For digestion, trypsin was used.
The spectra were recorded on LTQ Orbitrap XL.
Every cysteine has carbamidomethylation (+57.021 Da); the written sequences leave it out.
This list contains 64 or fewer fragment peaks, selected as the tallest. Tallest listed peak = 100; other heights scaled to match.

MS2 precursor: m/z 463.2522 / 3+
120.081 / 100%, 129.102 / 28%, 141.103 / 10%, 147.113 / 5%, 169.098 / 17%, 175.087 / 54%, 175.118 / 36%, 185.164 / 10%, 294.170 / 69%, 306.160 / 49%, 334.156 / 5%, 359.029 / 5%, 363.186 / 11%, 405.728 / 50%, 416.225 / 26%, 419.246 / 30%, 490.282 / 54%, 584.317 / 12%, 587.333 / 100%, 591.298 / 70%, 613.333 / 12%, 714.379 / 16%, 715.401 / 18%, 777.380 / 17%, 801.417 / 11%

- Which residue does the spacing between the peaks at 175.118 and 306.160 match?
  For a gap of 131.042, the match is methionine (M), with residue mass 131.040.

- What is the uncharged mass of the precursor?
  By the relation M = (m/z − 1.00728) × 3, M is 1386.735 Da.

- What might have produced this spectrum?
  IDRIDTSPAIMR
ID confidence: 0.99

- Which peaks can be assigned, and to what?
    175.118 y1
  306.160 y2
  419.246 y3
  490.282 y4
  587.333 y5
  294.170 y5++
  613.333 b5
  714.379 b6
  801.417 b7
  141.103 PA-CO internal
  169.098 PA internal

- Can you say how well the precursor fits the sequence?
  The theoretical value, m/z 463.2503, yields a relative error of +4.2 ppm.

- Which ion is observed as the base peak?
  m/z 587.333 is due to y5, that is, the last 5 residues (PAIMR), charge 1+.

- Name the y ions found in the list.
  y1, y2, y3, y4 and y5.

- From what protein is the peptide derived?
  Uncharacterized protein (PP_1795, Q88LY1), residues 103 to 114.